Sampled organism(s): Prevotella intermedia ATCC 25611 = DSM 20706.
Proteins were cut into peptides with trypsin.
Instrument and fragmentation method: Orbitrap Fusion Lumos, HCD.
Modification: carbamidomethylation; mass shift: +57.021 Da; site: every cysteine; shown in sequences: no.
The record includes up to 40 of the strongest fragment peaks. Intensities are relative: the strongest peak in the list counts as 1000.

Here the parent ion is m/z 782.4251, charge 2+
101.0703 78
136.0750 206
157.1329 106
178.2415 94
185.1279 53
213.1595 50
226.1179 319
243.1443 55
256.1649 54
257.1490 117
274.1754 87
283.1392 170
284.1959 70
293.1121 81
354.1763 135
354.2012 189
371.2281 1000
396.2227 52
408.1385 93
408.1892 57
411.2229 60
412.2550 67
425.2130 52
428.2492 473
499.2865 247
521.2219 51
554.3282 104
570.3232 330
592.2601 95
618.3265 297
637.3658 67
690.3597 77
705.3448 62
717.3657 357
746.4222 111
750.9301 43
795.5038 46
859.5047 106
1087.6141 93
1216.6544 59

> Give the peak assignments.
408.19 is y3 | 618.33 is y5 | 746.42 is y6 | 859.50 is y7 | 1087.61 is y9 | 1216.65 is y10 | 690.36 is y11^2+ | 185.13 is b2 | 592.26 is b5 | 705.34 is b6 | 243.14 is y2-18 | 554.33 is y5-64 | 795.50 is y7-64 | 570.32 is b10-17^2+ | 157.13 is a2 | 408.14 is internal YED | 521.22 is internal LYED | 136.08 is immonium Y

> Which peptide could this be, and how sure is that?
ALYEDILKPLM(+15.99)NK
Estimated confidence: 99%

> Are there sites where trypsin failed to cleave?
Missed cleavages: none.